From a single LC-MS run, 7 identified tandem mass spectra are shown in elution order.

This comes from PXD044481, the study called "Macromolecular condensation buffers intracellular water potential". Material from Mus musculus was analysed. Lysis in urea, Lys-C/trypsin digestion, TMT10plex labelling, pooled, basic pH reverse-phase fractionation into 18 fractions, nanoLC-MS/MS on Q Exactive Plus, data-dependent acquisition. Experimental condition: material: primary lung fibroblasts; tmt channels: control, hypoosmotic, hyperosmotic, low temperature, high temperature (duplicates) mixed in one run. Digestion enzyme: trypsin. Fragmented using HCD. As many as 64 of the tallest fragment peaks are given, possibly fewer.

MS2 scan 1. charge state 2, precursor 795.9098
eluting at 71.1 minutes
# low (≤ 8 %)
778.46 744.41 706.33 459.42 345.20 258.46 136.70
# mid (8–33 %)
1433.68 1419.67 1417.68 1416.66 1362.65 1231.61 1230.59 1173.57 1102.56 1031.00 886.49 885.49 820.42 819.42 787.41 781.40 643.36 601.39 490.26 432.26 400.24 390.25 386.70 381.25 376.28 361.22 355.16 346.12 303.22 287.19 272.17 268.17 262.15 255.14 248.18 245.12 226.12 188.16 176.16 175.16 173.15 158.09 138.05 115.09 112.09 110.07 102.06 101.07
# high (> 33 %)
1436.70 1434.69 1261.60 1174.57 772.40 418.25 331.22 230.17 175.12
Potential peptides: {"(+229.16)-TSPQELSEEVSR": "very strong, 99%"}
Matched intensity: 49% | Protein: E3 ubiquitin-protein ligase NEDD4-like (Nedd4l, Q8CFI0) | Position in protein: 331-342
Peak labels: imm. Q (101.07), imm. E (102.06), imm. R-17 (112.09), y1-17 (158.09), y1 (175.12), cleaved tag (230.17), y2-17 (245.12), y2 (262.15), a1 (303.22), b1 (331.22), internal SEE (346.12), internal PQE (355.16), y3 (361.22), a2 (390.25), b2-18 (400.24), b2 (418.25), y4 (490.26), b4 (643.36), y6 (706.33), a5 (744.41), b5 (772.40), y7 (819.42), y7 13C (820.42), b6 (885.49), y10 (1173.57), b9 (1230.59)

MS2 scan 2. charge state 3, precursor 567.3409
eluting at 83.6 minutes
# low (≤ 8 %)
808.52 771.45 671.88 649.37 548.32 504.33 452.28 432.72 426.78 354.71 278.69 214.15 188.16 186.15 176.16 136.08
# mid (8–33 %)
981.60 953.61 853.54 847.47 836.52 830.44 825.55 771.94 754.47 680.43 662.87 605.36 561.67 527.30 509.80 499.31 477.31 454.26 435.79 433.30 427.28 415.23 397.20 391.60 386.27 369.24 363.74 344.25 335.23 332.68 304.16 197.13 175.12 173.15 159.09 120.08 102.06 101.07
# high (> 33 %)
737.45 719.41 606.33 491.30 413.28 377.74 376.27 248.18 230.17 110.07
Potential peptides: {"(+229.16)-RPTLGVQLDDK(+229.16)": "very strong, 99%"}
Matched intensity: 57% | Protein: THO complex subunit 5 homolog (Thoc5, Q8BKT7) | Position in protein: 326-336
Peak labels: imm. Q (101.07), cleaved tag (230.17), y1 (376.27), b5(2+) (377.74), b1 (386.27), y5-18(2+) (415.23), b6(2+) (427.28), y2 (491.30), p-17(3+) (561.67), b9(2+) (605.36), y3 (606.33), b10(2+) (662.87), b4-17 (680.43), y4 (719.41), b5-17 (737.45), b5 (754.47), a6 (825.55), y5-17 (830.44), b6-17 (836.52), y5 (847.47), b6 (853.54), a7 (953.61), b7 (981.60)

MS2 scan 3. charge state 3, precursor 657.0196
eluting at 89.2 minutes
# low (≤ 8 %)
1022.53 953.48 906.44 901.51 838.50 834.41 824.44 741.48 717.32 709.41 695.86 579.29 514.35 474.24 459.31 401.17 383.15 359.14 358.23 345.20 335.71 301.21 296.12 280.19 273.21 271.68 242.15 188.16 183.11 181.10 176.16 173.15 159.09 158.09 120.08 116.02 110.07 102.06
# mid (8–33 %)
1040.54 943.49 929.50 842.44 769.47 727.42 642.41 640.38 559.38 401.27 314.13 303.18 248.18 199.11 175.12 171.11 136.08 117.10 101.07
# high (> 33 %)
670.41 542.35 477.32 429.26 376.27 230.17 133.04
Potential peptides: {"(+229.16)-AGALQVC(+57.02)PTDSYTK(+229.16)": "very strong, 99%"}
Matched intensity: 81% | Protein: Talin-2 (Tln2, Q71LX4) | Position in protein: 1846-1859
Peak labels: imm. Q (101.07), imm. C(cam) (133.04), imm. Y (136.08), internal PT-28 (171.11), internal PT-18 (181.10), internal PT (199.11), cleaved tag (230.17), internal LQ (242.15), a1 (273.21), internal PTD-18 (296.12), b1 (301.21), internal PTD (314.13), b2 (358.23), internal C(+57.02)PT (359.14), y1 (376.27), internal PTDS (401.17), a3 (401.27), b3 (429.26), y2-18 (459.31), y2 (477.32), a4 (514.35), b4 (542.35), y3 (640.38), a5 (642.41), b5 (670.41), y4-18 (709.41), y4 (727.42), a6 (741.48), b6 (769.47), y5-18 (824.44), y5 (842.44), a7 (901.51), b7 (929.50), y6 (943.49), y7-18 (1022.53), y7 (1040.54)

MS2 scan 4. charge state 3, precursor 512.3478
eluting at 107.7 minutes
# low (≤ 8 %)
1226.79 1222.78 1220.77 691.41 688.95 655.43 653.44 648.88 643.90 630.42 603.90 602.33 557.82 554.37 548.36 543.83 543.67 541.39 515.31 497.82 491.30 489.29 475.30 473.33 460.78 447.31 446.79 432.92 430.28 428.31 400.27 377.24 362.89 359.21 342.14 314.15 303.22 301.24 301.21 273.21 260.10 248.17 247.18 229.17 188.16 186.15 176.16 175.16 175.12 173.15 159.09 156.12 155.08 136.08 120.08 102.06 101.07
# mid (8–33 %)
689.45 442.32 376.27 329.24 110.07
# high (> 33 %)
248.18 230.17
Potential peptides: {"(+229.16)-VVINFK(+229.16)K(+229.16)": "very strong, 98%"}
Matched intensity: 28% | Protein: Cordon-bleu protein-like 1 (Cobll1, Q3UMF0) | Position in protein: 193-199
Peak labels: imm. F (120.08), cleaved tag (230.17), a1 (301.24), b1 (329.24), y1 (376.27), b2 (428.31), y4(2+) (497.82), b3 (541.39), y5(2+) (554.37), y6(2+) (603.90), b4 (655.43)

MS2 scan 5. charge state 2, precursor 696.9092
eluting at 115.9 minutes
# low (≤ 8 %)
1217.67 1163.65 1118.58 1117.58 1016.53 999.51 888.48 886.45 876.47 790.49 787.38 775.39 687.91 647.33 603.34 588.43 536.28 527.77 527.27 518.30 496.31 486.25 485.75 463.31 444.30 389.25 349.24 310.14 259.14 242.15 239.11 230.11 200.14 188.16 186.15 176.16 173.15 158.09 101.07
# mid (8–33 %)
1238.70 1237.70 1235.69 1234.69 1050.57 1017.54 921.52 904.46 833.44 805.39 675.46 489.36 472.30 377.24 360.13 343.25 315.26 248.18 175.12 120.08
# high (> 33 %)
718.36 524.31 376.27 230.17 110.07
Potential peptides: {"(+229.16)-LEMDSVLK(+229.16)": "very strong, 99%"}
Matched intensity: 48% | Protein: Protein crumbs homolog 2 (Crb2, Q80YA8) | Position in protein: 1267-1274
Peak labels: cleaved tag (230.17), a1 (315.26), b1 (343.25), y1 (376.27), a2 (444.30), b2 (472.30), y2 (489.36), y3 (588.43), b3 (603.34), y4 (675.46), p-18(2+) (687.91), b4 (718.36), b5-18 (787.38), y5 (790.49), b5 (805.39), a6 (876.47), b6-18 (886.45), b6 (904.46), y6 (921.52), b7 (1017.54), y7 (1050.57)
Looks chimeric with: (+229.16)-FFPPDHTQLQEELTR (3+), giving y1 (175.12), y3 (389.25), y4 (518.30), b2 (524.31), y5 (647.33), y6 (775.39), b5 (833.44), y7 (888.48), y8 (1016.53), y9 (1117.58)

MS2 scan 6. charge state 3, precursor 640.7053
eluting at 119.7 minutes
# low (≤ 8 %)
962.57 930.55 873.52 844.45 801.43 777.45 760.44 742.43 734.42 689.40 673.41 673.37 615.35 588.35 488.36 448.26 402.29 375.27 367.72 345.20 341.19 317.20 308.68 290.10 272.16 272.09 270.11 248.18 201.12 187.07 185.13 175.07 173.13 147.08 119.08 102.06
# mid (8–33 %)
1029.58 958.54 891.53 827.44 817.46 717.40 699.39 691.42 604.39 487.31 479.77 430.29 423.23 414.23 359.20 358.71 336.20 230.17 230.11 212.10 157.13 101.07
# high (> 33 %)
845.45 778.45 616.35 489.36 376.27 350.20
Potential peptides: {"(+229.16)-SLGETQLALSSDLK(+229.16)": "very strong, 99%"}
Matched intensity: 79% | Protein: Cytoskeleton-associated protein 4 (Ckap4, Q8BMK4) | Position in protein: 450-463
Peak labels: imm. Q (101.07), imm. E (102.06), internal SS-28 (147.08), internal LA-28 (157.13), internal LS-28 (173.13), internal SS (175.07), internal LA (185.13), internal GE (187.07), internal LS (201.12), internal TQ-18 (212.10), internal TQ (230.11), cleaved tag (230.17), internal SSD-18 (272.09), internal ALS (272.16), internal SSD (290.10), b1 (317.20), y1 (376.27), a2 (402.29), b2 (430.29), b3 (487.31), y2 (489.36), a4 (588.35), y3 (604.39), b4 (616.35), y4-18 (673.41), a5 (689.40), y4 (691.42), b5-18 (699.39), b5 (717.40), y5-18 (760.44), y5 (778.45), a6 (817.46), b6-18 (827.44), b6 (845.45), y6-18 (873.52), y6 (891.53), a7 (930.55), b7 (958.54), y7 (962.57), b8 (1029.58)

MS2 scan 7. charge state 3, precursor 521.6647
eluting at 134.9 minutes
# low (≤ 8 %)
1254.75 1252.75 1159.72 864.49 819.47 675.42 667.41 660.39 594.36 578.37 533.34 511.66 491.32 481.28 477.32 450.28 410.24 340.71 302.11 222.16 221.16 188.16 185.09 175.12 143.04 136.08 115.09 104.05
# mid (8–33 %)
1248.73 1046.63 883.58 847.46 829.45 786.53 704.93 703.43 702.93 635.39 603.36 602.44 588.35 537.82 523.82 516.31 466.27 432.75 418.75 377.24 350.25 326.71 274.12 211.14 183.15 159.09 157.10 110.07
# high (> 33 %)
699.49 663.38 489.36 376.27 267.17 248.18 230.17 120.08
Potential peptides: {"(+229.16)-FRFPSPILK(+229.16)": "very strong, 99%"}
Matched intensity: 61% | Protein: Retinoblastoma-binding protein 5 (Rbbp5, Q8BX09) | Position in protein: 104-112
Peak labels: imm. F (120.08), internal PS-28 (157.10), internal PI-28 (183.15), internal PS (185.09), internal PI (211.14), cleaved tag (230.17), b2(2+) (267.17), b3(2+) (340.71), y4(2+) (350.25), y1 (376.27), b1 (377.24), b5(2+) (432.75), b6(2+) (481.28), y2 (489.36), b2-17 (516.31), b2 (533.34), b7(2+) (537.82), b8(2+) (594.36), y3 (602.44), b3-17 (663.38), y4 (699.49), y5 (786.53), b5-17 (847.46), b5 (864.49), y6 (883.58)